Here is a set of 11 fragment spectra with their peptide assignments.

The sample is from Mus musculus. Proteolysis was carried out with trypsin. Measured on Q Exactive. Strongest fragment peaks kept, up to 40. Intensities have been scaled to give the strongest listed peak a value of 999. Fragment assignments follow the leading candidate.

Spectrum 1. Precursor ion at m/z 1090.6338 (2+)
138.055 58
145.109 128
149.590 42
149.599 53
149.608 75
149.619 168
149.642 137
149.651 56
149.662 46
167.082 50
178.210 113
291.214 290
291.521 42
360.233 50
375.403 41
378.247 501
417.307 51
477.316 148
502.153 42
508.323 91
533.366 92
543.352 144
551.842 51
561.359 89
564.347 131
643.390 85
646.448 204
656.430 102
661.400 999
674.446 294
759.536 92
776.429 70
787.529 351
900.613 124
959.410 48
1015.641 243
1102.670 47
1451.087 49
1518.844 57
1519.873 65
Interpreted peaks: 291.214 [y1 +K(itraq4)], 378.247 [y2 +S], 477.316 [y3 +V], 564.347 [y4 +S], 661.400 [y5 +P], 776.429 [y6 +D], 417.307 [b1 +(itraq4)-K(itraq4)], 561.359 [b3 +GS], 674.446 [b4 +L], 787.529 [b5 +L], 900.613 [b6 +I], 1015.641 [b7 +D], 1102.670 [b8 +S], 551.842 [b8²⁺], 360.233 [y2-H2O], 643.390 [y5-H2O], 543.352 [b3-H2O], 656.430 [b4-H2O], 533.366 [a3], 646.448 [a4], 759.536 [a5], 145.109 [tag ion]
Plausible peptides: {"(itraq4)-K(itraq4)GSLLIDSSTIDPSVSK(itraq4) selected as M+1": 0.99}
Molecular formula: C87[13C]9H167N22[15N]3O31
Calculated mass: 2178.2473 Da
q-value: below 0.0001
Protein match: 3-hydroxyisobutyrate dehydrogenase, mitochondrial (Hibadh, Q99L13)

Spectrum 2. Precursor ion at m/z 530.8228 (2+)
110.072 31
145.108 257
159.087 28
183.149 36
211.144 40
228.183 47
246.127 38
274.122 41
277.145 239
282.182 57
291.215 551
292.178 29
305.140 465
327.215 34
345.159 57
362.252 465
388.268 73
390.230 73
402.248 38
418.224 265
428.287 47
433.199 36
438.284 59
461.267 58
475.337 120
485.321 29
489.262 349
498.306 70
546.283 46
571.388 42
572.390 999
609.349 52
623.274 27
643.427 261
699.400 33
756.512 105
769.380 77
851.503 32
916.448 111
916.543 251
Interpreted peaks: 291.215 [y1 +K(itraq4)], 362.252 [y2 +A], 475.337 [y3 +L], 572.390 [y4 +P], 643.427 [y5 +A], 756.512 [y6 +L], 305.140 [b1 +(itraq4)-C(cam)], 418.224 [b2 +L], 489.262 [b3 +A], 699.400 [b5 +PL], 277.145 [a1], 390.230 [a2], 461.267 [a3], 183.149 [PL-CO internal], 211.144 [PL internal], 282.182 [LAP internal], 145.108 [tag ion]
Plausible peptides: {"(itraq4)-C(cam)LAPLAK(itraq4)": 0.99}
Molecular formula: C42[13C]6H85N11[15N]2O11S
Calculated mass: 1059.6354 Da
Mass error: -4.1 ppm
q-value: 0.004
Specificity: one end was not made by the enzyme

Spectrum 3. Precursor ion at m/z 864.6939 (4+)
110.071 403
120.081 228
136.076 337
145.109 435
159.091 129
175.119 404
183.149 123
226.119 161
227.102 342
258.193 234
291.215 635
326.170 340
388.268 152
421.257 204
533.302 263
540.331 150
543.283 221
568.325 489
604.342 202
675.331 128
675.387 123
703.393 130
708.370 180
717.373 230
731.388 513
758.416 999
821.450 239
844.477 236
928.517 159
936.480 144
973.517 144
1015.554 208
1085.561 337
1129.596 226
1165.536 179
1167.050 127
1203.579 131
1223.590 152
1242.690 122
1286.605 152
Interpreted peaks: 175.119 [y1 +R], 533.302 [y5], 758.416 [y7 +PQ], 928.517 [y9 +GL], 1015.554 [y10 +S], 1129.596 [y11 +N], 1242.690 [y12 +I], 258.193 [b1 +(itraq4)-I], 421.257 [b2 +Y], 568.325 [b3 +F], 731.388 [b4 +Y], 844.477 [b5 +L], 973.517 [b6 +E], 1203.579 [b8 +DD], 1286.605 [b9-H2O], 540.331 [a3], 703.393 [a4], 226.119 [PQ internal], 227.102 [EP internal], 326.170 [PEV internal], 120.081 [Imm-F], 136.076 [Imm-Y], 145.109 [tag ion]
Plausible peptides: {"(itraq4)-IYFYLEDDTIQVNEPEVINSGLPQGTSIR selected as M+1": 0.95}
Molecular formula: C152[13C]3H240N37[15N]O51
Calculated mass: 3453.7426 Da
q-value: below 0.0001
Protein match: EF-hand domain-containing family member C2 (Efhc2, Q9D485)

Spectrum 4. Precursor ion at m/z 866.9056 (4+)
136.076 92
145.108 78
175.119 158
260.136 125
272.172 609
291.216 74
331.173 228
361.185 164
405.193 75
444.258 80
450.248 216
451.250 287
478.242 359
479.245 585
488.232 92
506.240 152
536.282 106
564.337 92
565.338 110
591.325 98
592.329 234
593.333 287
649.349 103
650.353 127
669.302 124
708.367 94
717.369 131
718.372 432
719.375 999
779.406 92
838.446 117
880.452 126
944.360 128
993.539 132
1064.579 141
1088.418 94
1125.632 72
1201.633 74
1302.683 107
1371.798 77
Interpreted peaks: 175.119 [y1 +R], 536.282 [y4 +PYT], 708.367 [y6 +AT], 779.406 [y7 +A], 880.452 [y8 +T], 993.539 [y9 +L], 1064.579 [y10 +A], 1201.633 [y11 +H], 1302.683 [y12 +T], 405.193 [b2 +(itraq4)-ME], 506.240 [b3 +T], 669.302 [b4 +Y], 944.360 [b6 +C(cam)N(deam)], 1088.418 [b8 +SG], 488.232 [b3-H2O], 478.242 [a3], 136.076 [Imm-Y], 145.108 [tag ion]
Plausible peptides: {"(itraq4)-METYC(cam)N(deam)SGSTDTSSVINAVTHALTAATPYTR": 0.90}
Molecular formula: C142[13C]3H230N39[15N]O54S2
Calculated mass: 3463.5993 Da
Mass error: -1.7 ppm
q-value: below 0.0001
Protein match: D-beta-hydroxybutyrate dehydrogenase, mitochondrial (Bdh1, Q80XN0)

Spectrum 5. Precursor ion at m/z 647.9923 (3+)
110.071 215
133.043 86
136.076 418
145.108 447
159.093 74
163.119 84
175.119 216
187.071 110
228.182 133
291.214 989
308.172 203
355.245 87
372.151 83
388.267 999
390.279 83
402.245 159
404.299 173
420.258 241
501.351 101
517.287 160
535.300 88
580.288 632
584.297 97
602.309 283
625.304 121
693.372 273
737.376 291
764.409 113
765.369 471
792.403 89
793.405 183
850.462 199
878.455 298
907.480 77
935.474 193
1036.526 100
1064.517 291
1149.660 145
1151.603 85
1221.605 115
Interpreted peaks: 291.214 [y1 +K(itraq4)], 420.258 [y2 +E], 580.288 [y3 +C(cam)], 693.372 [y4 +L], 764.409 [y5 +A], 355.245 [b3 +RVV], 602.309 [b5 +C(cam)S], 765.369 [b6 +Y], 878.455 [b7 +L], 935.474 [b8 +G], 1064.517 [b9 +E], 625.304 [b11²⁺ +NA], 402.245 [y2-H2O], 584.297 [b5-H2O], 228.182 [a2], 737.376 [a6], 850.462 [a7], 907.480 [a8], 1036.526 [a9], 187.071 [GE internal], 372.151 [GENA internal], 133.043 [Imm-C(cam)], 136.076 [Imm-Y], 145.108 [tag ion]
Plausible peptides: {"RVVC(cam)SYLGENALC(cam)EK(itraq4)": 0.99}
Molecular formula: C79[13C]3H136N23[15N]O26S2
Calculated mass: 1940.9570 Da
Mass error: -1.0 ppm
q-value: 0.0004

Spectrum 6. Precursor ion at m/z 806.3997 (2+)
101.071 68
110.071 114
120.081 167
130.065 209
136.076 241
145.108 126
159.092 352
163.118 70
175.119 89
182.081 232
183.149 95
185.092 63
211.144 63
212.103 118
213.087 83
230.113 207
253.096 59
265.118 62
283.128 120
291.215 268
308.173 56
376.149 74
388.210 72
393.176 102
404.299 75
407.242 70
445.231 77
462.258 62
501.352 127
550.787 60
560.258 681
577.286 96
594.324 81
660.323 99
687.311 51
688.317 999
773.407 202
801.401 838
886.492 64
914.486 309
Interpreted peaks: 182.081 [y1 +Y], 283.128 [y2 +T], 388.210 [b2 +(itraq4)-GW], 445.231 [b3 +G], 560.258 [b4 +D], 688.317 [b5 +Q], 801.401 [b6 +L], 914.486 [b7 +I], 265.118 [y2-H2O], 393.176 [y3-H2O], 660.323 [a5], 773.407 [a6], 886.492 [a7], 212.103 [TQ-H2O internal], 230.113 [TQ internal], 101.071 [Imm-Q], 136.076 [Imm-Y], 159.092 [Imm-W], 145.108 [tag ion]
Plausible peptides: {"(itraq4)-GWGDQLIWTQTY": 0.99}
Molecular formula: C73[13C]3H106N17[15N]O21
Calculated mass: 1610.7851 Da
Mass error: -0.2 ppm
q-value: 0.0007
Protein match: Anterior gradient protein 2 homolog (Agr2, O88312)
Specificity: one end was not made by the enzyme

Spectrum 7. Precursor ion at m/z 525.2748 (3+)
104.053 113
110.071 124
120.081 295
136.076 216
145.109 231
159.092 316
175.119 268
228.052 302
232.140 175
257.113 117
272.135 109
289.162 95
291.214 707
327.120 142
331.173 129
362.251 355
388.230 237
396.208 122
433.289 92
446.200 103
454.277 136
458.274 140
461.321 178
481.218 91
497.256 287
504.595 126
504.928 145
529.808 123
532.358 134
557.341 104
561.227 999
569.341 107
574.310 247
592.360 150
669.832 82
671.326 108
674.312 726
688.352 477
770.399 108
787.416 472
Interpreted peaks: 175.119 [y1 +R], 289.162 [y2 +N], 388.230 [y3 +V], 574.310 [y4 +W], 688.352 [y5 +N], 787.416 [y6 +V], 331.173 [b2 +(itraq4)-AN(deam)], 446.200 [b3 +D], 561.227 [b4 +D], 674.312 [b5 +I], 272.135 [y2-NH3], 671.326 [y5-NH3], 770.399 [y6-NH3], 159.092 [Imm-W], 145.109 [tag ion]
Plausible peptides: {"(itraq4)-AN(deam)DDIIVNWVNR": 0.98}
Molecular formula: C66[13C]3H108N19[15N]O22
Calculated mass: 1572.8018 Da
Mass error: +0.5 ppm
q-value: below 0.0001
Protein match: Plastin-3 (Pls3, Q99K51)

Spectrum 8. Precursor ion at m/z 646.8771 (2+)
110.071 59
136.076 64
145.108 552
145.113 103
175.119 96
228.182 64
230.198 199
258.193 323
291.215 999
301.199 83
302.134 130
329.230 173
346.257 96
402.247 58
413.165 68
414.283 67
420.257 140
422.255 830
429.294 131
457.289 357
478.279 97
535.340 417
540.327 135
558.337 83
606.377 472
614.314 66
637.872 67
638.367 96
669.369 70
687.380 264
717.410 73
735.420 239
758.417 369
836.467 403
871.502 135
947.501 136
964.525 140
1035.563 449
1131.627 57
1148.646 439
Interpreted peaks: 291.215 [y1 +K(itraq4)], 422.255 [y2 +M], 535.340 [y3 +L], 606.377 [y4 +A], 735.420 [y5 +E], 836.467 [y6 +T], 964.525 [y7 +Q], 1035.563 [y8 +A], 258.193 [b1 +(itraq4)-L], 329.230 [b2 +A], 457.289 [b3 +Q], 558.337 [b4 +T], 687.380 [b5 +E], 758.417 [b6 +A], 871.502 [b7 +L], 717.410 [y5-H2O], 947.501 [y7-NH3], 540.327 [b4-H2O], 669.369 [b5-H2O], 230.198 [a1], 429.294 [a3], 637.872 [p-H2O²⁺], 638.367 [p-NH3²⁺], 302.134 [TEA internal], 145.108 [tag ion]
Plausible peptides: {"(itraq4)-LAQTEALMK(itraq4)": 0.99}
Molecular formula: C51[13C]6H101N13[15N]2O16S
Calculated mass: 1291.7413 Da
Mass error: -1.3 ppm
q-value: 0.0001
Specificity: one end was not made by the enzyme

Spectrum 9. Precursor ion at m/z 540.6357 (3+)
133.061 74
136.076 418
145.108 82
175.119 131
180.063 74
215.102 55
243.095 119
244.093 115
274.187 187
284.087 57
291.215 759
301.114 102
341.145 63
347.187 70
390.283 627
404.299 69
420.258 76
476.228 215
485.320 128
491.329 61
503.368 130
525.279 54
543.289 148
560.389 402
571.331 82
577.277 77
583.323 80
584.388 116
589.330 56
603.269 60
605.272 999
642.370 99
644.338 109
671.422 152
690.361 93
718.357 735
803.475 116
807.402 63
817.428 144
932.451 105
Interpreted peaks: 291.215 [y1 +K(itraq4)], 390.283 [y2 +V], 503.368 [y3 +L], 560.389 [y4 +G], 803.475 [y6 +DQ], 347.187 [b2 +(itraq4)-AM], 476.228 [b3 +E], 605.272 [b4 +E], 718.357 [b5 +L], 817.428 [b6 +V], 932.451 [b7 +D], 274.187 [y1-NH3], 671.422 [y5-NH3], 577.277 [a4], 690.361 [a5], 215.102 [VD internal], 244.093 [DQ internal], 301.114 [DQG internal], 145.108 [tag ion]
Plausible peptides: {"(itraq4)-AMEELVDQGLVK(itraq4)": 0.99}
Molecular formula: C65[13C]6H122N16[15N]2O22S
Calculated mass: 1618.8844 Da
Mass error: +0.5 ppm
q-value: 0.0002
Specificity: one end was not made by the enzyme

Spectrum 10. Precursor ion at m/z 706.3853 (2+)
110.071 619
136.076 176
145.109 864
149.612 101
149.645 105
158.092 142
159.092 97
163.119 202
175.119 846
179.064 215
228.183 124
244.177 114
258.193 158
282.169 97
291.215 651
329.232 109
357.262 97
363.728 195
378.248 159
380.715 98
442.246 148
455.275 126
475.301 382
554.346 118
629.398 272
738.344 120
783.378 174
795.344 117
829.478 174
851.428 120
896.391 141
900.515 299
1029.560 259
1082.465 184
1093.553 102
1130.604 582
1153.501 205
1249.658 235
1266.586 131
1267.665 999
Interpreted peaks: 175.119 [y1 +R], 629.398 [y5], 829.478 [y7 +AE], 900.515 [y8 +A], 1029.560 [y9 +E], 1130.604 [y10 +T], 282.169 [b1 +(itraq4)-H], 783.378 [b6], 158.092 [y1-NH3], 442.246 [y8-NH3²⁺], 110.071 [Imm-H], 145.109 [tag ion]
Plausible peptides: {"(itraq4)-HTEAAEVLLER": 0.99}
Molecular formula: C58[13C]3H102N17[15N]O20
Calculated mass: 1410.7589 Da
Mass error: -2.0 ppm
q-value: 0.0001
Protein match: 3-hydroxyisobutyryl-CoA hydrolase, mitochondrial (Hibch, Q8QZS1)
Specificity: one end was not made by the enzyme

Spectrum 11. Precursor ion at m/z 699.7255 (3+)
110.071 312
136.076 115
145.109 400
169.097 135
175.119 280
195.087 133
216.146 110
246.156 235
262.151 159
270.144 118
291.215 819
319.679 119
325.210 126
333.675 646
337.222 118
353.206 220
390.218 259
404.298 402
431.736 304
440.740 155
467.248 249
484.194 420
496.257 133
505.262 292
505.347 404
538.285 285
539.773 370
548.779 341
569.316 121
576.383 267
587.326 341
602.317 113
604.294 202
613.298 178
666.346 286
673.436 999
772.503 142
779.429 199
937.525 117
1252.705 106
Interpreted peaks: 291.215 [y1 +K(itraq4)], 404.298 [y2 +L], 505.347 [y3 +T], 576.383 [y4 +A], 673.436 [y5 +P], 337.222 [y5²⁺], 772.503 [y6 +V], 538.285 [b3 +(itraq4)-QQH], 666.346 [b4 +Q], 333.675 [b4²⁺], 779.429 [b5 +L], 390.218 [b5²⁺], 440.740 [b6²⁺ +T], 505.262 [b7²⁺ +E], 548.779 [b8²⁺ +S], 613.298 [b9²⁺ +E], 431.736 [b6-H2O²⁺], 496.257 [b7-H2O²⁺], 539.773 [b8-H2O²⁺], 604.294 [b9-H2O²⁺], 169.097 [PA internal], 270.144 [PAT internal], 110.071 [Imm-H], 145.109 [tag ion]
Plausible peptides: {"(itraq4)-QQHQLTESEVVPATLK(itraq4) selected as M+1": 0.99}
Molecular formula: C86[13C]6H154N24[15N]2O29
Calculated mass: 2095.1517 Da
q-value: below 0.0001
Protein match: SPATA31 subfamily H member 1 (Spata31h1, A0A1W2P6U8)